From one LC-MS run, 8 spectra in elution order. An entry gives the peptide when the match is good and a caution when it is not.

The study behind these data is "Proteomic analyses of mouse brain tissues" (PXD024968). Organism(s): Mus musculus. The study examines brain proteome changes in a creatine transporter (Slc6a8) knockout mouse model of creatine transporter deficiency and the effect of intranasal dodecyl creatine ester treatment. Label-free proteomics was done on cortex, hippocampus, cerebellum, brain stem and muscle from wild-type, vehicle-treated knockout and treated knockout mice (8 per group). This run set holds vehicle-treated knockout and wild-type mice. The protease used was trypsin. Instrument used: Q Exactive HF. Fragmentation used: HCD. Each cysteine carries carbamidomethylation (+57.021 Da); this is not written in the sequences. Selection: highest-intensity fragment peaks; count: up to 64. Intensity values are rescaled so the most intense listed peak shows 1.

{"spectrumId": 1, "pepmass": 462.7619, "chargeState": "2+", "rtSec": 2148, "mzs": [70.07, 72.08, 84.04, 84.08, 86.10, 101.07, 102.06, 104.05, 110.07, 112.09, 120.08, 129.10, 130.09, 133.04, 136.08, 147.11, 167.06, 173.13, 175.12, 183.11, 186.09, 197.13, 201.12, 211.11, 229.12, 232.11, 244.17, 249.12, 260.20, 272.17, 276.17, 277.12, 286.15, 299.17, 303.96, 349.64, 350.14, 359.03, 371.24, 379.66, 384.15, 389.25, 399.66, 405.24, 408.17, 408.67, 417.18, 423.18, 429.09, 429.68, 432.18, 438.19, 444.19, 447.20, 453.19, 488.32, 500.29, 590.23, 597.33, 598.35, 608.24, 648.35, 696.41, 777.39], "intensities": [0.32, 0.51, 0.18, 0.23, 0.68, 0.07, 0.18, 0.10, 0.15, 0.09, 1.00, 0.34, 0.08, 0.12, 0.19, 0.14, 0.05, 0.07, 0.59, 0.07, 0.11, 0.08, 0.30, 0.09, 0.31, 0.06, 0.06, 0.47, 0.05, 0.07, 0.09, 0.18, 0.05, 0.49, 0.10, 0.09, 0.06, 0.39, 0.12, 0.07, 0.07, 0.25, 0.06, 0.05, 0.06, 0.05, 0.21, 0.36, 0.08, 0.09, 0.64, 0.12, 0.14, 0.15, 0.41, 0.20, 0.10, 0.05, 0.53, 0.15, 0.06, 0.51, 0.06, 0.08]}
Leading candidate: EVVPEVPR
Confidence: 99%
Assigned peaks: 175.12 is y1 | 597.33 is y5 | 72.08 is immonium V | 299.17 is y5(2+) | 70.07 is immonium P | 229.12 is b2 | 201.12 is a2 | 84.04 is immonium E-18 | 102.06 is a1 | 371.24 is y3 | 500.29 is y4 | 112.09 is immonium R-17 | 211.11 is b2-18 | 272.17 is y2 | 696.41 is y6
Another precursor seems to contribute: FECVLTR, 2+, precursor 462.73. Ions: 276.17 is y2 | 277.12 is b2 | 389.25 is y3 | 488.32 is y4 | 648.35 is y5 | 777.39 is y6

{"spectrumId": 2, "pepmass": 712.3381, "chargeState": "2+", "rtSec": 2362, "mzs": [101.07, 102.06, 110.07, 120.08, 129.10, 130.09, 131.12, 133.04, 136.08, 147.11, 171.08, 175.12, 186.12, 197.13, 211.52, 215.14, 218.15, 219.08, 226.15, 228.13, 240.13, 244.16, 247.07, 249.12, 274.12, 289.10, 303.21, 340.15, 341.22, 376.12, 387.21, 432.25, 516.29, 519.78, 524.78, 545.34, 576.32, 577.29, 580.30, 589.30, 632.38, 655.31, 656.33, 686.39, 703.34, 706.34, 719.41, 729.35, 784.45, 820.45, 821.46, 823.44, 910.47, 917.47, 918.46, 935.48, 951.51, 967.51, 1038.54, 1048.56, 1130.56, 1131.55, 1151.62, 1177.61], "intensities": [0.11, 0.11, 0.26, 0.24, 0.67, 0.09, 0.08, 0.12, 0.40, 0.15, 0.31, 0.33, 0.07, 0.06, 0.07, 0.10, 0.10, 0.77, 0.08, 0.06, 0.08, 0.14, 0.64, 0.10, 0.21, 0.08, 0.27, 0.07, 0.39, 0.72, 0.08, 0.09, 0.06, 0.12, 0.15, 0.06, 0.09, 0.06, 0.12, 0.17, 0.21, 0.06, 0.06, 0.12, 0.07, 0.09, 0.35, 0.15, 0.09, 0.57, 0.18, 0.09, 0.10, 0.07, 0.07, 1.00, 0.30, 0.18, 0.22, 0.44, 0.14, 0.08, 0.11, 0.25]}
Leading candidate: DMELDTSSIEKR
Confidence: 99%
Assigned peaks: 935.48 is y8 | 219.08 is a2 | 376.12 is b3 | 247.07 is b2 | 820.45 is y7 | 1048.56 is y9 | 719.41 is y6 | 175.12 is y1 | 303.21 is y2 | 1177.61 is y10 | 632.38 is y5 | 589.30 is y10(2+) | 524.78 is y9(2+) | 580.30 is y10-18(2+) | 102.06 is immonium E | 432.25 is y3 | 703.34 is precursor-18(2+) | 918.46 is y8-17 | 917.47 is y8-18 | 545.34 is y4

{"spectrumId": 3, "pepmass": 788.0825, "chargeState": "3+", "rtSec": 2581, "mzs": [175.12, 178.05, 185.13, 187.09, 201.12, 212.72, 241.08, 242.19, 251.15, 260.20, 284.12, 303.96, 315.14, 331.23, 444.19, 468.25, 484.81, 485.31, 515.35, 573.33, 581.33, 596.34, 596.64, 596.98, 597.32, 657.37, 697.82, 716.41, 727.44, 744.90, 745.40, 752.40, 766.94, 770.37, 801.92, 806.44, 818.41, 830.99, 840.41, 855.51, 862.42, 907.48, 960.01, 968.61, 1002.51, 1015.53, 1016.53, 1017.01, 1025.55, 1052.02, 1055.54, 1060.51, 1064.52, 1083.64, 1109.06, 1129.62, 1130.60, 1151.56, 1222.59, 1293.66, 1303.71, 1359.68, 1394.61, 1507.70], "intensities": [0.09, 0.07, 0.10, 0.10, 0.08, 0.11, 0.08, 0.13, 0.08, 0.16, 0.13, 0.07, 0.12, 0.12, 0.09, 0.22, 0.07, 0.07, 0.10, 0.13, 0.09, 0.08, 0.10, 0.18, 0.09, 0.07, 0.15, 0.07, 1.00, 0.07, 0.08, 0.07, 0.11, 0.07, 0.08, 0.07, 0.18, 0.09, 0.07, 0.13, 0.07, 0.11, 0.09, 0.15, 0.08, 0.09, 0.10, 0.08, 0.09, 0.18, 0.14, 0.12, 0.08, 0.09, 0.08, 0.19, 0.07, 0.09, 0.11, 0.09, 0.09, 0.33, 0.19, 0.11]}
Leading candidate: AGWEEEKTKGYDLKPDAIAIK
Confidence: 99%
Assigned peaks: 727.44 is y7 | 468.25 is internal-PDAIA | 1394.61 is b12 | 818.41 is b14(2+) | 1052.02 is b19(2+) | 260.20 is y2 | 968.61 is y9 | 697.82 is b12(2+) | 242.19 is y2-18 | 284.12 is internal-PDA | 315.14 is b3 | 331.23 is y3 | 766.94 is y14(2+) | 1507.70 is b13 | 185.13 is internal-AI | 515.35 is y5 | 1303.71 is y12 | 444.19 is b4 | 830.99 is y15(2+) | 1083.64 is y10 | 1015.53 is y18-18(2+) | 581.33 is internal-PDAIAI | 745.40 is y19(3+) | 1109.06 is y19-17(2+) | 485.31 is y9(2+)+i | 716.41 is y13(2+) | 484.81 is y9(2+)

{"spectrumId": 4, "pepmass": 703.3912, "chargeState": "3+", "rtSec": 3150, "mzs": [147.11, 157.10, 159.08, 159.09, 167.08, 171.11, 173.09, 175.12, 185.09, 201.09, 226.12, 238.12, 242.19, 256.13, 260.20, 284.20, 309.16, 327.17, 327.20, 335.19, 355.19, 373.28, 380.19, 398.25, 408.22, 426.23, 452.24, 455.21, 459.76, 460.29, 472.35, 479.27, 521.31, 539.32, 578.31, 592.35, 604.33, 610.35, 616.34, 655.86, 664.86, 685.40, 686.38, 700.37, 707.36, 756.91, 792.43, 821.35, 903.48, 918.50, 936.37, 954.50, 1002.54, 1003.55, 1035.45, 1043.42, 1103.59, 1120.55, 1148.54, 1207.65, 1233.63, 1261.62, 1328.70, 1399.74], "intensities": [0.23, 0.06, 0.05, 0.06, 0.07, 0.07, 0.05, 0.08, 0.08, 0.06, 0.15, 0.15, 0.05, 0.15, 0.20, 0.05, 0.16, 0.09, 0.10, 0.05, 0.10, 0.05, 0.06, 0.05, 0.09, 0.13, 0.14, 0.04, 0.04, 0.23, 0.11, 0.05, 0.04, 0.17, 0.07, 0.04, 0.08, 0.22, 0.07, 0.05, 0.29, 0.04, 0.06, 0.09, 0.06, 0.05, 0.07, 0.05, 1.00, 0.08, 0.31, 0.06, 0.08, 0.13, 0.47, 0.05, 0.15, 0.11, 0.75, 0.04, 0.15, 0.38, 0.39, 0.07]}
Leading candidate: GLPSAVALAPQTVPVEKDTSK
Confidence: 99%
Assigned peaks: 903.48 is y8 | 1328.70 is y12 | 664.86 is y12(2+) | 147.11 is y1 | 539.32 is internal-PSAVAL | 309.16 is internal-PQT-18 | 256.13 is internal-PSA | 1103.59 is y10 | 238.12 is internal-PSA-18 | 452.24 is y8(2+) | 426.23 is b5 | 327.17 is internal-PQT | 700.37 is y13(2+) | 408.22 is b5-18 | 1002.54 is y9 | 171.11 is b2 | 792.43 is y15(2+) | 578.31 is y5 | 1399.74 is y13 | 707.36 is y6 | 655.86 is y12-18(2+) | 284.20 is internal-VAL | 756.91 is y14(2+) | 335.19 is y3
Another precursor seems to contribute: AEWYRDDVLLK, 2+, precursor 704.37. Ions: 201.09 is b2 | 260.20 is y2 | 373.28 is y3 | 472.35 is y4 | 821.35 is b6 | 1035.45 is b8 | 1148.54 is b9 | 1207.65 is y9 | 1261.62 is b10

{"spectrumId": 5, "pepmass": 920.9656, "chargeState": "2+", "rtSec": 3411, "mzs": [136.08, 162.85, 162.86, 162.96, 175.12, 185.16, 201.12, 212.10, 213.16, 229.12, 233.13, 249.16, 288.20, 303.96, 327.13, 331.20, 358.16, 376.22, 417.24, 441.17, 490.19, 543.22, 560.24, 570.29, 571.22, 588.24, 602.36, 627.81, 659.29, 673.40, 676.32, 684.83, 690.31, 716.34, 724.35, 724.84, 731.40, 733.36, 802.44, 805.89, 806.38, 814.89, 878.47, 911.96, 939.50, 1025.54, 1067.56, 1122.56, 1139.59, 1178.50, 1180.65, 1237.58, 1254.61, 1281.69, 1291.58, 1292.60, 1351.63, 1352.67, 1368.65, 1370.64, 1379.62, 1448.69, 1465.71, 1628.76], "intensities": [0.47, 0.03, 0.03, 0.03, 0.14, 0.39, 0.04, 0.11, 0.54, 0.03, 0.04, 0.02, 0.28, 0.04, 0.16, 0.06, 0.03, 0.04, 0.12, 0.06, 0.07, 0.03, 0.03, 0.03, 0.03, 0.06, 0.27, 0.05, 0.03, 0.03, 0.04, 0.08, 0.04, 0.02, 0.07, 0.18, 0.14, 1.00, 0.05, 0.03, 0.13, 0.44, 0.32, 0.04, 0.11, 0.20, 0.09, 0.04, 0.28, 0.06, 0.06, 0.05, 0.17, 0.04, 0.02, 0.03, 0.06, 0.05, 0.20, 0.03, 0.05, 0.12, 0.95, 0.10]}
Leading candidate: VLYPNDNFFEGKELR
Confidence: 99%
Assigned peaks: 733.36 is y12(2+) | 1465.71 is y12 | 213.16 is b2 | 136.08 is immonium Y | 814.89 is y13(2+) | 185.16 is a2 | 878.47 is y7 | 288.20 is y2 | 1139.59 is y9 | 602.36 is y5 | 1025.54 is y8 | 1368.65 is y11 | 724.84 is y12-17(2+) | 1254.61 is y10 | 327.13 is internal-PND | 731.40 is y6 | 175.12 is y1 | 806.38 is y13-17(2+) | 417.24 is y3 | 1448.69 is y12-17 | 212.10 is internal-PN | 1628.76 is y13 | 684.83 is y11(2+) | 724.35 is y12-18(2+) | 490.19 is internal-YPND | 588.24 is internal-PNDNF | 1351.63 is y11-17 | 441.17 is internal-PNDN | 1237.58 is y10-17 | 627.81 is y10(2+) | 376.22 is b3 | 1122.56 is y9-17 | 911.96 is precursor-18(2+) | 676.32 is y11-17(2+) | 805.89 is y13-18(2+) | 570.29 is y9(2+)

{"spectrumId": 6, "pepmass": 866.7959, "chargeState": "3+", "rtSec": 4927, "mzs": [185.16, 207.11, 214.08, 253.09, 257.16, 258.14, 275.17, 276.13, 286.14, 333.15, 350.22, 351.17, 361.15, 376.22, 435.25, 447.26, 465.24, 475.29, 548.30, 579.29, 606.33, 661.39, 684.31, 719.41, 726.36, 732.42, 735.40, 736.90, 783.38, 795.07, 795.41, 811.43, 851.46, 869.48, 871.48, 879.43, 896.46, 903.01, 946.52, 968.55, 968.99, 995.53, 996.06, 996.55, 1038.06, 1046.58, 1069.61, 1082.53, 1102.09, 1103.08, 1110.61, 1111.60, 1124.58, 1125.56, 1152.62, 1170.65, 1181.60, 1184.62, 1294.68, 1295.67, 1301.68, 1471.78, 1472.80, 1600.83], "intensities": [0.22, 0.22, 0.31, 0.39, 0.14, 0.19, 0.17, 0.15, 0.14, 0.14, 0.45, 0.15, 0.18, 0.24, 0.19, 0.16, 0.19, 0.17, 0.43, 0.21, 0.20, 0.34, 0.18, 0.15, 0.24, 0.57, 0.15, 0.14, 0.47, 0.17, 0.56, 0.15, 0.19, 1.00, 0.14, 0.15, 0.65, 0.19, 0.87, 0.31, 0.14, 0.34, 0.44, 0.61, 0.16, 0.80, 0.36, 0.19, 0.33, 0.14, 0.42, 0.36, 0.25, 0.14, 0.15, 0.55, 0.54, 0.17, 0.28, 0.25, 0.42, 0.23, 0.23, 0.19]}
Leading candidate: GSSFQTVSALFRENLNKLMTNLK
Confidence: 90%
Assigned peaks: 946.52 is y16(2+) | 1046.58 is y18(2+) | 996.55 is y17(2+)+i | 996.06 is y17(2+) | 1110.61 is y19(2+) | 1102.09 is y19-17(2+) | 214.08 is b3-18 | 606.33 is y5 | 258.14 is internal-VSA | 903.01 is y15(2+) | 361.15 is b4-18 | 475.29 is y4 | 1038.06 is y18-17(2+) | 719.41 is y6 | 1125.56 is b11
Another precursor seems to contribute: VIHDNFGIVEGLMTTVHAITATQK, 3+, precursor 865.79. Ions: 275.17 is y2 | 350.22 is b3 | 376.22 is y3 | 447.26 is y4 | 465.24 is b4 | 548.30 is y5 | 579.29 is b5 | 661.39 is y6 | 726.36 is b6 | 732.42 is y7 | 783.38 is b7 | 869.48 is y8 | 896.46 is b8 | 968.55 is y9 | 995.53 is b9 | 1124.58 is b10 | 1170.65 is y11 | 1181.60 is b11 | 1294.68 is b12 | 1301.68 is y12 | 1600.83 is y15

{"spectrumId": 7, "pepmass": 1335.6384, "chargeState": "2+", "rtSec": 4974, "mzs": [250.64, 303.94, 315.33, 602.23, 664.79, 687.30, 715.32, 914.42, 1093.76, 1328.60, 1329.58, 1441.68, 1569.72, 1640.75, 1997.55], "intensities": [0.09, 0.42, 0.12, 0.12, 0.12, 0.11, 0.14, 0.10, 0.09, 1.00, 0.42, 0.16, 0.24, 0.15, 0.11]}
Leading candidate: IAMPCLCAIAGALPPDYVDASYSSK
Confidence: 60%
Assigned peaks: 1328.60 is y12 | 1569.72 is y15 | 1441.68 is y13 | 1640.75 is y16 | 715.32 is internal-PCLCAI | 664.79 is y12(2+)

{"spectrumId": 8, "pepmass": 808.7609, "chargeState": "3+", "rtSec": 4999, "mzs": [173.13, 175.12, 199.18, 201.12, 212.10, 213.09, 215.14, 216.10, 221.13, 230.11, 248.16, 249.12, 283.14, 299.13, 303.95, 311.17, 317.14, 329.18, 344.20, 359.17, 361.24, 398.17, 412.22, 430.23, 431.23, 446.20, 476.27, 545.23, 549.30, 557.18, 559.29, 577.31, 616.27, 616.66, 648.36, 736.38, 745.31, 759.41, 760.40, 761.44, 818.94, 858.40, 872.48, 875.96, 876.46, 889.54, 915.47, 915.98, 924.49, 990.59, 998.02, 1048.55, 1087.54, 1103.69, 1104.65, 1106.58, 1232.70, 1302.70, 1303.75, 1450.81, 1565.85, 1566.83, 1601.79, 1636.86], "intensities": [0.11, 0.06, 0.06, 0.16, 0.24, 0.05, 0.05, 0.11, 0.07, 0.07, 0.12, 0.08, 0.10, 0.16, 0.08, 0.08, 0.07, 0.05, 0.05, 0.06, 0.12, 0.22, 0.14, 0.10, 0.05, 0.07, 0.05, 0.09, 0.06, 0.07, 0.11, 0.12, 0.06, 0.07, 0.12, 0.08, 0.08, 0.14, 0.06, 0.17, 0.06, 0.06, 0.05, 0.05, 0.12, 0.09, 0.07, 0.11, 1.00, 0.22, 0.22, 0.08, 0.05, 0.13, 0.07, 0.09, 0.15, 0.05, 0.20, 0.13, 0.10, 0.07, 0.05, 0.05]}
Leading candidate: LSQTFPNADFAEITKLATDLTK
Confidence: 99%
Assigned peaks: 924.49 is b17(2+) | 212.10 is internal-PN | 998.02 is y18(2+) | 398.17 is internal-PNAD | 990.59 is y9 | 1303.75 is y12 | 761.44 is y7 | 201.12 is b2 | 299.13 is internal-SQT-18 | 1232.70 is y11 | 412.22 is b4-18 | 1450.81 is y13 | 1103.69 is y10 | 361.24 is y3 | 248.16 is y2 | 577.31 is b5 | 648.36 is y6 | 915.98 is b17-17(2+) | 216.10 is internal-SQ | 559.29 is b5-18 | 173.13 is a2 | 430.23 is b4 | 283.14 is internal-PNA | 1565.85 is y14 | 889.54 is y8 | 545.23 is internal-PNADF | 1048.55 is y19(2+) | 311.17 is b3-18 | 230.11 is internal-QT | 317.14 is internal-SQT | 915.47 is b17-18(2+) | 818.94 is y15(2+) | 359.17 is internal-FPN | 549.30 is a5 | 616.27 is internal-PNADFA | 476.27 is y4 | 1636.86 is y15 | 875.96 is y16(2+) | 329.18 is b3 | 215.14 is internal-IT